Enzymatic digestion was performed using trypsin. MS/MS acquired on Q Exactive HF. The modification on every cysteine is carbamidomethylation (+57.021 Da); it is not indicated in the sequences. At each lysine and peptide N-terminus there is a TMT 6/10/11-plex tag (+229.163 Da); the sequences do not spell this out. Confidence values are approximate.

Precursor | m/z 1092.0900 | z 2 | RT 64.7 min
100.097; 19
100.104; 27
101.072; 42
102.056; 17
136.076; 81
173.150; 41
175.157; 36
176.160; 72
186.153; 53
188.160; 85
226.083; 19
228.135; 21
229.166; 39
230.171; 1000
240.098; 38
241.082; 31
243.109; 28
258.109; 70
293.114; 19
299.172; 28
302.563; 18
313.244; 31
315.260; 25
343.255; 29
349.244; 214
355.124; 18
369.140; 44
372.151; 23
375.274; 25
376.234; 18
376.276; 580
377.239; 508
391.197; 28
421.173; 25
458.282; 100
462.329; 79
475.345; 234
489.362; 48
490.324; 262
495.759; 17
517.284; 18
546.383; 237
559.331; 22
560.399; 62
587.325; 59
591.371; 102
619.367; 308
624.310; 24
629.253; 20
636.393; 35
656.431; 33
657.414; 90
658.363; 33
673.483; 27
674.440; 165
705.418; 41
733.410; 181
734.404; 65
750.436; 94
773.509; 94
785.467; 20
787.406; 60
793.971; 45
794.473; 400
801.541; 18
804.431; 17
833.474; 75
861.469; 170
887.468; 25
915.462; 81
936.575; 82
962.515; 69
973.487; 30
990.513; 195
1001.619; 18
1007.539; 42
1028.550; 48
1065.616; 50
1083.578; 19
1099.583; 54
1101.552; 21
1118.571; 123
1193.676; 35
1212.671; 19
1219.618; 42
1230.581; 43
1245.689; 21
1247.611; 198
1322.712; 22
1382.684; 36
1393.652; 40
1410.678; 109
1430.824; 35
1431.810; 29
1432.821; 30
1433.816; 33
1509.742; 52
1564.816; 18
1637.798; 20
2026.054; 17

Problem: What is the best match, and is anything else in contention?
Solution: FLENQEQEYVQAVK
Assignment confidence: very strong

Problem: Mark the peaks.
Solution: y1 at 376.276; y2 at 475.345; y3 at 546.383; y4 at 674.440; y5 at 773.509; y6 at 936.575; y7 at 1065.616; y8 at 1193.676; y9 at 1322.712; y11 at 1564.816; b1 at 377.239; b2 at 490.324; b3 at 619.367; b4 at 733.410; b5 at 861.469; b6 at 990.513; b7 at 1118.571; b8 at 1247.611; b9 at 1410.678; b10 at 1509.742; b11 at 1637.798; y4-H2O at 656.431; y4-NH3 at 657.414; b6-NH3 at 973.487; b7-NH3 at 1101.552; b8-NH3 at 1230.581; b9-NH3 at 1393.652; a1 at 349.244; a2 at 462.329; a3 at 591.371; a4 at 705.418; a5 at 833.474; a6 at 962.515; a8 at 1219.618; a9 at 1382.684; parent-NH3++ at 1083.578; internal-VQ at 228.135; internal-QE-H2O at 240.098; internal-NQ at 243.109; internal-QE at 258.109; internal-EY at 293.114; internal-VQA at 299.172; internal-ENQ at 372.151; internal-YVQ at 391.197; internal-QEY at 421.173; immonium Q at 101.072; immonium E at 102.056; immonium Y at 136.076; tag ion at 230.171

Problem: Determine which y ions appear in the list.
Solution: y1, y2, y3, y4, y5, y6, y7, y8, y9 and y11.